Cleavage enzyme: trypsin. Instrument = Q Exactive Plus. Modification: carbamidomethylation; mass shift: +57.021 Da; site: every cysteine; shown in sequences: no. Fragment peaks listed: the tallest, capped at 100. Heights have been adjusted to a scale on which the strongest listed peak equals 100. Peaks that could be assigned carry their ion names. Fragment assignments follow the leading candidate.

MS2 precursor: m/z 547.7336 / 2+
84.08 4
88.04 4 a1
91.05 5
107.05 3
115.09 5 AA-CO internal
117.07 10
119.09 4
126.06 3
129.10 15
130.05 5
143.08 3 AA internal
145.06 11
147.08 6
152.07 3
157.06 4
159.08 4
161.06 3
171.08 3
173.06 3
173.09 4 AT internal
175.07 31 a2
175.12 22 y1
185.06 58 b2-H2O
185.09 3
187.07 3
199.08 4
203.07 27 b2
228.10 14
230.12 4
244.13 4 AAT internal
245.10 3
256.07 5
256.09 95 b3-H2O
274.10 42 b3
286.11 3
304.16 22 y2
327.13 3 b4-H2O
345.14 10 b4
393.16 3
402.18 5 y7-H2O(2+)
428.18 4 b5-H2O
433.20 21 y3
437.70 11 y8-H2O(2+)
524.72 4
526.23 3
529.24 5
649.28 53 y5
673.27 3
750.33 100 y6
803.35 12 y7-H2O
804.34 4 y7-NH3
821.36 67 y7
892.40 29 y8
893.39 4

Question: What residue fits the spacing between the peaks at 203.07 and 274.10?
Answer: The peaks are 71.03 apart, matching alanine (A) with residue mass 71.04.

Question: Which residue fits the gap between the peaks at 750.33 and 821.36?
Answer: The spacing of 71.03 matches alanine (A), whose residue mass is 71.04.

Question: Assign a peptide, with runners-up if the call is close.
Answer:
1. DSAATTDEER (confidence 99%)

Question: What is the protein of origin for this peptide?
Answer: DNA damage-binding protein 1 (Ddb1, Q3U1J4), residues 980 to 989.

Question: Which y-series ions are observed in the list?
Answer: y1, y2, y3, y5, y6, y7 and y8.